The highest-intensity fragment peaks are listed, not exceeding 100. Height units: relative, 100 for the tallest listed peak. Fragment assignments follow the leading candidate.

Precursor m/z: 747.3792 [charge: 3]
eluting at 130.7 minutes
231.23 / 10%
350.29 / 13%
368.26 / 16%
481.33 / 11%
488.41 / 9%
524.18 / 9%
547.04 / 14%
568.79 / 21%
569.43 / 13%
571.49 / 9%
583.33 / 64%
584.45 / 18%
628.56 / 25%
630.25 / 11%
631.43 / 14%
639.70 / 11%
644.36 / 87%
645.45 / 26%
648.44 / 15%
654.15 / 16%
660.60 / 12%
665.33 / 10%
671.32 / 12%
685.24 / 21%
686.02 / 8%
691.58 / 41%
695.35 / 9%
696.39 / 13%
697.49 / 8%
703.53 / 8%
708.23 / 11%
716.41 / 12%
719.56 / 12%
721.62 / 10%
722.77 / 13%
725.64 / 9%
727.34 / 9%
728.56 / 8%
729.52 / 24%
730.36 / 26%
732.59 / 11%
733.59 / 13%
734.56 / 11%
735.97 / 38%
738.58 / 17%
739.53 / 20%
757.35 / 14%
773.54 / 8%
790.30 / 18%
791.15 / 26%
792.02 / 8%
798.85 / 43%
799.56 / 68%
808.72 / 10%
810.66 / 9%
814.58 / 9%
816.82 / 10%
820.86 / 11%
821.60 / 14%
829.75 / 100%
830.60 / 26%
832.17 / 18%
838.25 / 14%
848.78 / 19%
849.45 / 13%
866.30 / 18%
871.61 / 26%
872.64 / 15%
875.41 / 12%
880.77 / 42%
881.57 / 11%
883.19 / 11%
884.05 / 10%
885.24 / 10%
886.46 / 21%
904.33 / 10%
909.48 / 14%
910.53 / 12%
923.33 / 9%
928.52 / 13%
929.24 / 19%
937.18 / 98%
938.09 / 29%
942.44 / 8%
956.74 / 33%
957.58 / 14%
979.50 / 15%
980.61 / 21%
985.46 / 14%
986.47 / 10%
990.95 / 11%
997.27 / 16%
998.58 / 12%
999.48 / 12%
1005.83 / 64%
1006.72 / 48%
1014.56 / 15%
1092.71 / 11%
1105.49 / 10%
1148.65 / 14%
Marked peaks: y2 +PD at 231.23; y3 +H at 368.26; y4 +I at 481.33; y5 +Y at 644.36; y6 +I at 757.35; y8 +NN at 985.46; y9 +Y at 1148.65; y10++ +L at 631.43; y14++ at 829.75; b5 at 583.33; b9 at 979.50; b10 +L at 1092.71; b10++ at 547.04; b11++ +Y at 628.56; b14++ +NNI at 798.85; b15++ +Y at 880.77; b16++ +I at 937.18; b17++ +H at 1005.83; y7 or b15-H2O++ at 871.61; b5 iso1 at 584.45; y5 iso1 at 645.45; y8 iso1 at 986.47
Peptide call: KDPEIPLGELYNNIYIHPD [confident, 99%]
Molecular formula: C103H154N24O32
Precursor mass error: -0.1 ppm
Backbone bonds with an ion: 9 of 18
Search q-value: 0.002
Order taken from the database: K1-I5, P6-E9, P18-D19

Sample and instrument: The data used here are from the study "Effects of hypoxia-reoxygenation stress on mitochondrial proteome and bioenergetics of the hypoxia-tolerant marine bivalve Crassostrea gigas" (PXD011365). The sample originates from Magallana gigas. Experimental condition: material: gill mitochondria; extract: phosphoprotein-enriched mitochondrial proteins. Peptides were generated by digestion with trypsin. Fragmentation | CID. MS2 resolution: low (0.5 m/z tolerance).